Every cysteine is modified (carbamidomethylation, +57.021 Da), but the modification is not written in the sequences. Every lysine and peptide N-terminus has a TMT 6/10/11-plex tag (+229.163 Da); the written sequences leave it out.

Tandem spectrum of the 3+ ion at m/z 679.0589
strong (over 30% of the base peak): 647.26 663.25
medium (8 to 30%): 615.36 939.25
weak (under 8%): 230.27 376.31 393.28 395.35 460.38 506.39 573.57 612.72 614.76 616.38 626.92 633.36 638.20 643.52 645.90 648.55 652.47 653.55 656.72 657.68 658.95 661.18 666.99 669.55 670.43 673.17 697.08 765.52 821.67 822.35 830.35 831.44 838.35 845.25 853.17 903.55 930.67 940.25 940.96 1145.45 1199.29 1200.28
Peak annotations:
m/z 460.38: y4^2
m/z 573.57: y6^2 +PE
m/z 653.55: y7^2 +C
m/z 697.08: y8^2 +S
m/z 765.52: y9^2 +H
m/z 393.28: b1 +Y
m/z 506.39: b2 +L
m/z 643.52: b3 +H
m/z 615.36: a3
What it could be:
#1 YLHSCPESVKK [confident]
Monoisotopic mass: 2034.1541 Da
Error: +0.4 ppm
Cleavages seen: 6 of 10
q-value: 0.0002
Organism: Homo sapiens
Observed mass: 2034.155 Da

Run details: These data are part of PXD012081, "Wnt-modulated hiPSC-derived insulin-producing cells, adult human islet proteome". Organism(s): Homo sapiens. Experimental condition: run type: fraction series; material: hiPSC-derived pancreatic endocrine cells and adult pancreatic islets (mixed in TMT pool); extract: basic pH reversed-phase peptide fraction. The sample was digested using trypsin. Instrument: Orbitrap Fusion (fragmentation by CID). Fragments were measured at unit resolution, so match them within 0.5 m/z.